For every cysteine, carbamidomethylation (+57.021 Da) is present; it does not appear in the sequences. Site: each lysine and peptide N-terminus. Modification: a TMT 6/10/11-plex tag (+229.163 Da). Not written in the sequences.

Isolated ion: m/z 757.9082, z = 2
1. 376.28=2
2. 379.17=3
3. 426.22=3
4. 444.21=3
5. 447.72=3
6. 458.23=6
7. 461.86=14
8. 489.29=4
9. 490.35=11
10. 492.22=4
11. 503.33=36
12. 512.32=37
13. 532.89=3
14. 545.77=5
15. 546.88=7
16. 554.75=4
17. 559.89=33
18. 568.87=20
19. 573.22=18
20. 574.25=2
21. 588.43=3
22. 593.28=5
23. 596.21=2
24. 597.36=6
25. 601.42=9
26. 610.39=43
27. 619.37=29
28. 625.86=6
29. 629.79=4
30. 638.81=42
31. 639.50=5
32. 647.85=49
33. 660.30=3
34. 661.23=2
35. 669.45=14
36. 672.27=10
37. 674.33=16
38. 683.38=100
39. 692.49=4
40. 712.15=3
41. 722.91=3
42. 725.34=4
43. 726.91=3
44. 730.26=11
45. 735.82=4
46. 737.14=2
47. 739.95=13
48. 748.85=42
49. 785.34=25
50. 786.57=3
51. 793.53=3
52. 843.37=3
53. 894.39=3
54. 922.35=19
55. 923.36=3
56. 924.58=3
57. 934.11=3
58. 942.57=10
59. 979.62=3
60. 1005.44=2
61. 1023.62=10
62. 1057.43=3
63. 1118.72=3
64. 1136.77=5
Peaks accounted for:
* 379.17 = y4
* 492.22 = y5 +L
* 593.28 = y6 +T
* 730.26 = y7 +H
* 843.37 = y8 +L
* 942.57 = y9 +V
* 1057.43 = y10 +D
* 458.23 = b2 +ID
* 573.22 = b3 +D
* 672.27 = b4 +V
* 785.34 = b5 +L
* 922.35 = b6 +H
* 461.86 = b6^2
* 1023.62 = b7 +T
* 512.32 = b7^2
* 568.87 = b8^2 +L
* 619.37 = b9^2 +T
* 647.85 = b10^2 +G
* 683.38 = b11^2 +A
* 1005.44 = b7-18
* 894.39 = a6
* 748.85 = parent-18^2
* 574.25 = b3 iso1
* 923.36 = b6 iso1
Putative peptide: IDDVLHTLTGAM (prob. 99%)
Theoretical neutral mass: 1513.8013 Da; Precursor mass error: +0.3 ppm; Share of listed intensity explained: 57%; Backbone bonds with an ion: 10 of 11; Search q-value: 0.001; Source protein: Afadin (AFDN, P55196); Taxon: Homo sapiens; Peptide ends: one end was not made by the enzyme; Residues the ladder does not order: I1-D2

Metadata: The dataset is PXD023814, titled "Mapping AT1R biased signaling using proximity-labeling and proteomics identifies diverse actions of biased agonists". Species of origin: Homo sapiens. Experimental condition: material: cells (streptavidin-enriched proximity-labeled proteins); genotype: doxycycline-inducible AT1R-APEX overexpression; extract: biotin-streptavidin enrichment; method: TMT multiplexed labeling, Orbitrap. Proteins were proteolysed with trypsin. Method used for fragmentation: CID. Expect fragment mass errors of up to 0.5 m/z.